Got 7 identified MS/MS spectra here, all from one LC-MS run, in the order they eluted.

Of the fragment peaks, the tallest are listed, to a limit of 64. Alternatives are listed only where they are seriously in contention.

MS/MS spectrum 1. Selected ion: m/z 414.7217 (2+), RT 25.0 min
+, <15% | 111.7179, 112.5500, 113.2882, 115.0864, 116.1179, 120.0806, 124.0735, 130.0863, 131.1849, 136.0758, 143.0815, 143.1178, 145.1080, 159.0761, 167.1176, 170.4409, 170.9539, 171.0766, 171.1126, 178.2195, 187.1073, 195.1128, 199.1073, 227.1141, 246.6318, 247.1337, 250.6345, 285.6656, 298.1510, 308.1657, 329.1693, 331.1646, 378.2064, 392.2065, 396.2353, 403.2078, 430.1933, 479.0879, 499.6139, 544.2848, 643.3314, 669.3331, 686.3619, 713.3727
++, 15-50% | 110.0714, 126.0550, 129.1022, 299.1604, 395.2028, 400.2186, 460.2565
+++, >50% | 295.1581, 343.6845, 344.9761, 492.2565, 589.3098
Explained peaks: 227.1141 y2 +HA | 298.1510 y3 +A | 395.2028 y4 +P | 492.2565 y5 +P | 246.6318 y5++ | 589.3098 y6 +P | 295.1581 y6++ | 686.3619 y7 +P | 343.6845 y7++ | 143.0815 b2 +AA | 115.0864 a2 | 167.1176 PP-CO internal | 195.1128 PP internal | 403.2078 PPAH internal | 460.2565 PPPPA internal | 110.0714 imm H
Assignment: AAPPPPAHA
Conf.: almost certain
Theoretical neutral mass: 827.4290 Da
Organism: Homo sapiens
Precursor neutral mass: 827.429 Da

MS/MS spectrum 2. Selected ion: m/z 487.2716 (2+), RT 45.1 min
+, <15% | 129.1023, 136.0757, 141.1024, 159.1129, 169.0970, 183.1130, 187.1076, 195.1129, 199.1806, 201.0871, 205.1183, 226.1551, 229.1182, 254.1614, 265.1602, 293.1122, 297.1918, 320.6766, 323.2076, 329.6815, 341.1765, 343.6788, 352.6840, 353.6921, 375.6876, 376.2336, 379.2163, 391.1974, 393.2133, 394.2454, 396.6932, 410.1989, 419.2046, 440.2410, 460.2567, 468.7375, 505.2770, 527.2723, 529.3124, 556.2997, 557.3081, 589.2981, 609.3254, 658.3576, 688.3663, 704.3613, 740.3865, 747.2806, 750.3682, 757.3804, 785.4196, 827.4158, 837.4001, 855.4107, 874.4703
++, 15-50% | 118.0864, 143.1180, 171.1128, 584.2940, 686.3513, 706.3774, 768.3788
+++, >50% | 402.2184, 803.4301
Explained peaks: 118.0864 y1 +V | 609.3254 y5 | 706.3774 y6 +P | 353.6921 y6++ | 803.4301 y7 +P | 402.2184 y7++ | 874.4703 y8 +A | 171.1128 b2 +VA | 229.1182 y2-H2O | 688.3663 y6-H2O | 785.4196 y7-H2O | 393.2133 y7-H2O++ | 143.1180 a2 | 141.1024 AP-CO internal | 169.0970 AP internal | 195.1129 PP internal | 226.1551 PK internal | 293.1122 YE internal | 297.1918 PKA internal | 323.2076 PPK internal | 394.2454 APPK internal | 460.2567 PKAY internal | 557.3081 PPKAY internal | 589.2981 PKAYE internal | 686.3513 PPKAYE internal | 136.0757 imm Y
Assignment: VAPPKAYEV
Conf.: almost certain
Theoretical neutral mass: 972.5280 Da
Organism: Homo sapiens
Precursor neutral mass: 972.529 Da

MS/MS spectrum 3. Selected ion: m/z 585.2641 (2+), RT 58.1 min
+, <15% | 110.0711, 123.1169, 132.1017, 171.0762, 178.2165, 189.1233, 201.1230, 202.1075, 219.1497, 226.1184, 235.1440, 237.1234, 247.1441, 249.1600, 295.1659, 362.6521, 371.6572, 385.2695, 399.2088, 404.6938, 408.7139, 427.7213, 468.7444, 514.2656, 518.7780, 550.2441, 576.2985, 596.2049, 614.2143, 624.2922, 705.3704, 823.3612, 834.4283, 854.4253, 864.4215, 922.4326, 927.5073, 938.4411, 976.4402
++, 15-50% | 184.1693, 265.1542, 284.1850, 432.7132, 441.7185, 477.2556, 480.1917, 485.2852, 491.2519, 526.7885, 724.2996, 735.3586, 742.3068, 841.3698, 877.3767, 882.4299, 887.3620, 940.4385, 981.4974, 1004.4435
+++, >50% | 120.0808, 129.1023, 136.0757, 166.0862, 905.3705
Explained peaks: 166.0862 y1 +F | 265.1542 y2 +V | 742.3068 b6 | 371.6572 b6++ | 905.3705 b7 +Y | 1004.4435 b8 +V | 247.1441 y2-H2O | 724.2996 b6-H2O | 362.6521 b6-H2O++ | 841.3698 b7-CH4SO | 887.3620 b7-H2O | 940.4385 b8-CH4SO | 877.3767 a7 | 976.4402 a8 | 120.0808 imm F | 136.0757 imm Y
Assignment: KYSM[Oxidation]DTYVF
Conf.: highly likely
Theoretical neutral mass: 1168.5111 Da
Organism: Homo sapiens
Precursor neutral mass: 1168.514 Da

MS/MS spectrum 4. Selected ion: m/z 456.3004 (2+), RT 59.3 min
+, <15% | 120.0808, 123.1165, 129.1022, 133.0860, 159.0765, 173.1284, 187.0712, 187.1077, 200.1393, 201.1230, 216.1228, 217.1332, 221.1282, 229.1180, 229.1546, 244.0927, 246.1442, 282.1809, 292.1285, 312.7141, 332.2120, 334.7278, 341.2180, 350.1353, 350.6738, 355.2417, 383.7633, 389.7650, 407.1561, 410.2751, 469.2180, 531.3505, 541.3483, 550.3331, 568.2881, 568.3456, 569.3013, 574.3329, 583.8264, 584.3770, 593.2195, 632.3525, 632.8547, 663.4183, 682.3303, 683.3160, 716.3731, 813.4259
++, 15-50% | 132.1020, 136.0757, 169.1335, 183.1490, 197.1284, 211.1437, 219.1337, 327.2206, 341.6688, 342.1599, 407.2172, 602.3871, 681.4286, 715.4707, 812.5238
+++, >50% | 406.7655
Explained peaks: 132.1020 y1 +I | 531.3505 y5 | 602.3871 y6 +A | 715.4707 y7 +L | 812.5238 y8 +P | 406.7655 y8++ | 197.1284 b2 +VP | 584.3770 y6-H2O | 169.1335 a2 | 282.1809 PLA internal | 410.2751 PLAK internal | 568.3456 PLAKGT internal
Assignment: VPLAKGTLI
Conf.: almost certain
Theoretical neutral mass: 910.5852 Da
Organism: Homo sapiens
Precursor neutral mass: 910.586 Da
Likely co-fragmented peptide: VPFSHVNI, charge 2, m/z 456.75; its peaks: 246.1442 y2 | 568.2881 b5 | 569.3013 y5 | 716.3731 y6 | 813.4259 y7

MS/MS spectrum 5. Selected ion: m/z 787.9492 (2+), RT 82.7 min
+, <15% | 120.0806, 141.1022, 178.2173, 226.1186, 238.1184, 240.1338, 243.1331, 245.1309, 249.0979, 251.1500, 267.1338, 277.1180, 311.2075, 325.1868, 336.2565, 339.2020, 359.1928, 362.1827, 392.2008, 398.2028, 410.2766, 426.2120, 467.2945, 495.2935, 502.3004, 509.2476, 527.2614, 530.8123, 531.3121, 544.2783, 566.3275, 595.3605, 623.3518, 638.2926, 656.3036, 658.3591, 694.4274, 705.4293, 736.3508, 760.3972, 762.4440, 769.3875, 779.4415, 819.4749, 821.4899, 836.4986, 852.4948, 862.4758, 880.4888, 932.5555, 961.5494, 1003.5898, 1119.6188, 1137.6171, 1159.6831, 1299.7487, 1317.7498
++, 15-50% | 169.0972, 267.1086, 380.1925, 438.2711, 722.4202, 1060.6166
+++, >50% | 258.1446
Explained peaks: 258.1446 y3 +PAA | 359.1928 y4 +T | 1137.6171 y14 | 325.1868 b4 | 438.2711 b5 +I | 705.4293 b8 +PGI | 762.4440 b9 +G | 819.4749 b10 +G | 932.5555 b11 +I | 1003.5898 b12 +A | 1060.6166 b13 +G | 1159.6831 b14 +V | 1317.7498 b16 +GT | 240.1338 y3-H2O | 398.2028 y5-H2O | 1119.6188 y14-H2O | 1299.7487 b16-H2O | 410.2766 a5 | 779.4415 parent-NH3++ | 226.1186 PGA internal | 339.2020 PGAI internal | 495.2935 PGIGGI internal
Assignment: VPGAIPGIGGIAGVGTPAA
Conf.: almost certain
Theoretical neutral mass: 1573.8828 Da
Organism: Homo sapiens
Precursor neutral mass: 1573.884 Da

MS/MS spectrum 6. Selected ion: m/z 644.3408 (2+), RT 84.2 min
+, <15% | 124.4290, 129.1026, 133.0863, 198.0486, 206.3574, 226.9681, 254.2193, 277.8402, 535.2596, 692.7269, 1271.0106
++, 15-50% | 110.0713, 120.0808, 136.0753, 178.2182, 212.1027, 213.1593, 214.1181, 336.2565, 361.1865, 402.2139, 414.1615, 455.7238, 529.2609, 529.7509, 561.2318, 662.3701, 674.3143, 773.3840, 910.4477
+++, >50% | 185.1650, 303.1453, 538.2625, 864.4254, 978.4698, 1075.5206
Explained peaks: 303.1453 y2 +HF | 402.2139 y3 +V | 662.3701 y5 +FL | 864.4254 y7 +SD | 978.4698 y8 +N | 1075.5206 y9 +P | 538.2625 y9++ | 213.1593 b2 +VL | 773.3840 b7 | 529.2609 y9-H2O++ | 529.7509 y9-NH3++ | 185.1650 a2 | 212.1027 PN internal | 414.1615 PNSD internal | 561.2318 PNSDF internal | 674.3143 PNSDFL internal | 110.0713 imm H | 120.0808 imm F
Assignment: VLPNSDFLVHF
Conf.: almost certain
Theoretical neutral mass: 1286.6659 Da
Organism: Homo sapiens
Precursor neutral mass: 1286.667 Da

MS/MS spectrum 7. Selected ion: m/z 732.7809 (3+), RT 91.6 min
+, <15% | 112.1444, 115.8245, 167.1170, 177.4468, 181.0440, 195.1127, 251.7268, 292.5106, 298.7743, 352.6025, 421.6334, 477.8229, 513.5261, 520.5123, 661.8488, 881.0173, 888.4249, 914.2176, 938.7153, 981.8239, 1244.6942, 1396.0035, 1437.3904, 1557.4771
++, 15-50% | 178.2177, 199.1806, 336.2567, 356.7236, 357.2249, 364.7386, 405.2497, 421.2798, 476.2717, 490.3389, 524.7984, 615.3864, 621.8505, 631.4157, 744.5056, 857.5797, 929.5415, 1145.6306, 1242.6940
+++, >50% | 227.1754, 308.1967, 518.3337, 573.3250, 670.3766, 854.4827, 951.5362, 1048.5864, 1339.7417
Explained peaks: 854.4827 y9 | 951.5362 y10 +P | 476.2717 y10++ | 1048.5864 y11 +P | 524.7984 y11++ | 1145.6306 y12 +P | 573.3250 y12++ | 1242.6940 y13 +P | 621.8505 y13++ | 1339.7417 y14 +P | 670.3766 y14++ | 227.1754 b2 +LL | 631.4157 b6 | 744.5056 b7 +L | 857.5797 b8 +L | 199.1806 a2 | 167.1170 PP-CO internal | 195.1127 PP internal | 308.1967 LPP internal | 405.2497 LPPP internal | 421.2798 LLPP internal | 518.3337 PPPLL internal | 615.3864 PPPLLP internal
Assignment: LLLPPPLLPPPPPPANARLAAA
Conf.: highly likely
Theoretical neutral mass: 2195.3194 Da
Organism: Homo sapiens
Precursor neutral mass: 2195.321 Da

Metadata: Organism(s): Homo sapiens. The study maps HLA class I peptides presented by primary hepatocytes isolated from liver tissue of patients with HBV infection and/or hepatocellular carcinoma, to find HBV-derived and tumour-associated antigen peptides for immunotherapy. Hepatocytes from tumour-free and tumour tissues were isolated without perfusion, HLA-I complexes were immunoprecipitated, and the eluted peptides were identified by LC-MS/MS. The sample: extract: HLA-I bound peptides (immunoprecipitation). Prep note: protease digestion skipped. Note that the data were acquired on Orbitrap Fusion Lumos with HCD fragmentation.